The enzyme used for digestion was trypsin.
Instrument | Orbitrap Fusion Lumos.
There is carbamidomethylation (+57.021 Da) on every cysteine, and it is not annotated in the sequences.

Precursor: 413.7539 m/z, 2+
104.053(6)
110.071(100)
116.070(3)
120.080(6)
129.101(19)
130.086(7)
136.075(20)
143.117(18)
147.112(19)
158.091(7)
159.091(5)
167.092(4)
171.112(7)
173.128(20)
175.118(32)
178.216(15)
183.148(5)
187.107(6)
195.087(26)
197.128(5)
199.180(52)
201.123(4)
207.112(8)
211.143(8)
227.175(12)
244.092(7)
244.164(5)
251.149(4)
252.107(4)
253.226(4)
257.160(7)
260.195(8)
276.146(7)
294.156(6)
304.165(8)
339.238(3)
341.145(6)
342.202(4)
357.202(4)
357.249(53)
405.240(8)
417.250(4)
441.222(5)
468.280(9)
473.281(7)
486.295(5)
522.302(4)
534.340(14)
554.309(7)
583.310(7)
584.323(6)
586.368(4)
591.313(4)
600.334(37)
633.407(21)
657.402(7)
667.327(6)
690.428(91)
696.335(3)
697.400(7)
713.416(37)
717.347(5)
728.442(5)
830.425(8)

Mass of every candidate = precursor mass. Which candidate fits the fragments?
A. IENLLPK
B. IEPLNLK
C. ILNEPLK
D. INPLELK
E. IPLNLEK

Answer: C

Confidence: 99%
Fragment assignments: 129.10 y1-H2O, 130.09 y1-NH3, 147.11 y1, 199.18 a2, 227.18 b2, 260.20 y2, 339.24 y3-H2O, 341.15 int. NEP, 357.25 y3, 405.24 precursor-NH3 2+, 468.28 y4-H2O, 486.30 y4, 583.31 y5-NH3, 600.33 y5, 713.42 y6
Probably mixed in: HGVFLVR/2 at m/z 414.25, with 175.12 y1, 195.09 b2, 294.16 b3, 441.22 b4, 534.34 y4, 554.31 b5, 633.41 y5, 690.43 y6